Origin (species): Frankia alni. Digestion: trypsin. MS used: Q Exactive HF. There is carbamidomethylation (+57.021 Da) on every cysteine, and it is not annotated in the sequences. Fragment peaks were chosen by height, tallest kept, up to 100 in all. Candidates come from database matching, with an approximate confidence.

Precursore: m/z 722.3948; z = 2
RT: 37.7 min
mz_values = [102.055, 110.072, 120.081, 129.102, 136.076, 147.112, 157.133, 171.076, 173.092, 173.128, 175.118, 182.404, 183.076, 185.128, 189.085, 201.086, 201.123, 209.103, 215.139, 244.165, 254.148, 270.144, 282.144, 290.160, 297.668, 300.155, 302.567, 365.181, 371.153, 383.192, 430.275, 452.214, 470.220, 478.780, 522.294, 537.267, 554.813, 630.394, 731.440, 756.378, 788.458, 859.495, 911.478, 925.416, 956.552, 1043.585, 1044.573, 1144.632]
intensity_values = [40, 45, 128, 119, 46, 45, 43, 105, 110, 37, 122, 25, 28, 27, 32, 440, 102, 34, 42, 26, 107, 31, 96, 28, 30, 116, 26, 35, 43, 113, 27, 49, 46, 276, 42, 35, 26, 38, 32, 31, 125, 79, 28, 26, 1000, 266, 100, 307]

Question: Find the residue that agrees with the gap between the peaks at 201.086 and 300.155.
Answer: The spacing of 99.069 matches valine (V), whose residue mass is 99.068.

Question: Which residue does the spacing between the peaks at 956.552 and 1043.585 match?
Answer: For a gap of 87.033, the match is serine (S), with residue mass 87.032.

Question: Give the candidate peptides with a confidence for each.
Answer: EAVTSPAGTTVAALR
Probability correct: 99%

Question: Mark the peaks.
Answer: 956.552 [y10] | 201.086 [b2] | 1144.632 [y12] | 478.780 [y10^2+] | 1043.585 [y11] | 788.458 [y8] | 175.118 [y1] | 300.155 [b3] | 383.192 [b4-H2O] | 173.092 [a2] | 171.076 [int. TS-H2O] | 201.123 [int. VT] | 282.144 [b3-H2O] | 859.495 [y9] | 470.220 [b5-H2O] | 157.133 [int. AL-CO] | 522.294 [y11^2+] | 102.055 [a1] | 630.394 [y6] | 173.128 [int. VT-CO] | 731.440 [y7] | 189.085 [int. TS] | 183.076 [b2-H2O] | 430.275 [y4] | 185.128 [int. AL]